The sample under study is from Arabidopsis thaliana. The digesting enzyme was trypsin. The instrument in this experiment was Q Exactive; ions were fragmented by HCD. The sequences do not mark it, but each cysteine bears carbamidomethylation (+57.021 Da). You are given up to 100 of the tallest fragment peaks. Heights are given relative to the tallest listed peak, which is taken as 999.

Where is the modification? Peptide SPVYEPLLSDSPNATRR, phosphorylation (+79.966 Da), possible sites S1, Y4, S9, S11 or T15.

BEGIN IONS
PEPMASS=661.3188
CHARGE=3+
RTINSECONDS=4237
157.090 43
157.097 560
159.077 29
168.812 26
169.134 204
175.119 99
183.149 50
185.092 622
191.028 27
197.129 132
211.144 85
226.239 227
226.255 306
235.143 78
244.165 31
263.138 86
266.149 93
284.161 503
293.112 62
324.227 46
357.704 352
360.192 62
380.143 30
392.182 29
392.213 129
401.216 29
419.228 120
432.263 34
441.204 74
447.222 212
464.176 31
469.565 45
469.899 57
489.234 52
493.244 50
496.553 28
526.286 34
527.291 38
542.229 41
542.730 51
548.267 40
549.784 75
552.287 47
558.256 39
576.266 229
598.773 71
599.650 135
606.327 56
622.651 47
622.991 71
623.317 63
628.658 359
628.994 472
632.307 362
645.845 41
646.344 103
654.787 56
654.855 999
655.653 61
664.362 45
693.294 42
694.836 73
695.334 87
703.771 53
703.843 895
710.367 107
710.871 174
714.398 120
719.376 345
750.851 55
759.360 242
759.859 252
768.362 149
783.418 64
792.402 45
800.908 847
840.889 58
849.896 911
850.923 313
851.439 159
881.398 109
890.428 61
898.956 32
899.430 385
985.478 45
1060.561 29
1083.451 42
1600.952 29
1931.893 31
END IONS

The modified residue is S11: SPVYEPLLSDS[Phospho]PNATRR. y(7)^2 at 441.204 and y(7) at 881.398 can be matched with the modification on S11, but not with it on S9. On the basis of y(6)^2 at 357.704 and y(6) at 714.398, the site that fits is S11, not T15. Fits S11, not Y4: b(4) at 447.222, b(5) at 576.266 and y(12)^2 at 703.843.

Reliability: 0.99
Fragment ions: 175.119 (y(1)) | 714.398 (y(6)) | 357.704 (y(6)^2) | 881.398 (y(7)) | 441.204 (y(7)^2) | 1083.451 (y(9)) | 542.229 (y(9)^2) | 598.773 (y(10)^2) | 703.843 (y(12)^2) | 768.362 (y(13)^2) | 849.896 (y(14)^2) | 899.430 (y(15)^2) | 632.307 (y(16)^3) | 185.092 (b(2)) | 284.161 (b(3)) | 447.222 (b(4)) | 576.266 (b(5)) | 783.418 (y(7)-H3PO4) | 392.213 (y(7)-H3PO4^2) | 985.478 (y(9)-H3PO4) | 493.244 (y(9)-H3PO4^2) | 549.784 (y(10)-H3PO4^2) | 606.327 (y(11)-H3PO4^2) | 654.855 (y(12)-H3PO4^2) | 694.836 (y(12)-H2O^2) | 695.334 (y(12)-NH3^2) | 719.376 (y(13)-H3PO4^2) | 759.360 (y(13)-H2O^2) | 800.908 (y(14)-H3PO4^2) | 840.889 (y(14)-H2O^2) | 890.428 (y(15)-H2O^2) | 266.149 (b(3)-H2O) | 558.256 (b(5)-H2O) | 157.097 (a(2)) | 419.228 (a(4)) | 628.658 (precursor-H3PO4^3) | 169.134 (int. PV-CO) | 183.149 (int. PL-CO) | 197.129 (int. PV) | 211.144 (int. PL) | 235.143 (int. VY-CO) | 263.138 (int. VY) | 293.112 (int. YE) | 324.227 (int. PLL) | 360.192 (int. PVY) | 392.182 (int. VYE) | 489.234 (int. PVYE) | 526.286 (int. PLLSD) | 542.730 (y(9)^2+i) | 628.994 (precursor-H3PO4^3+i) | 759.859 (y(13)-H2O^2+i)